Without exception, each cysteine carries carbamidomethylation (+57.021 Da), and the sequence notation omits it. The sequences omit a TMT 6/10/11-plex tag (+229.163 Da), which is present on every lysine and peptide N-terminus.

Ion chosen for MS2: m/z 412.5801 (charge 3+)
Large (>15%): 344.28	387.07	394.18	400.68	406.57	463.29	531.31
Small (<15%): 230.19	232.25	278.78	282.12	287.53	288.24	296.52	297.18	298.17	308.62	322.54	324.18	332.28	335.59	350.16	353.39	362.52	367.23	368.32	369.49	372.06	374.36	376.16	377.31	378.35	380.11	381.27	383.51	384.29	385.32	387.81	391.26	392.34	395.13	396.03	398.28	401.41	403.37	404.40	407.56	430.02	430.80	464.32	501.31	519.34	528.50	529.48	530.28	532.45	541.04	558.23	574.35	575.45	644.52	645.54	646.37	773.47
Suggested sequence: VSDLESK
P(correct): 98%
Molecular formula: C48[13C]8H96N10[15N]2O18 | Calculated mass: 1234.7175 Da | Precursor error: +0.8 ppm | Taxon: Synechococcus sp.
Matched peaks:
406.57: precursor-H2O+++
531.31: b_3
387.07: b_5++
463.29: y_2
344.28: y_4-H2O++
376.16: y_1
644.52: b_4
574.35: y_3-H2O
430.80: b_6++
532.45: b_3 M+1
398.28: b_2-H2O
773.47: b_5
353.39: y_4++
464.32: y_2 M+1
377.31: y_1 M+1
645.54: b_4 M+1
575.45: y_3-H2O M+1

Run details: Sample from Synechococcus elongatus PCC 7942 = FACHB-805. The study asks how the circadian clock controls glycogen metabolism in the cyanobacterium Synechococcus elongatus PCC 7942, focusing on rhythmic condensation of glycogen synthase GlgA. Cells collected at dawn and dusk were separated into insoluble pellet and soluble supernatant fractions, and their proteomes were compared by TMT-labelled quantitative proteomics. Recorded for this sample: strain: PCC 7942; time: dawn; extract: soluble supernatant fraction. Protease: trypsin. Acquisition details: instrument Orbitrap Fusion Lumos, fragmentation CID. Fragment tolerance: 0.5 m/z.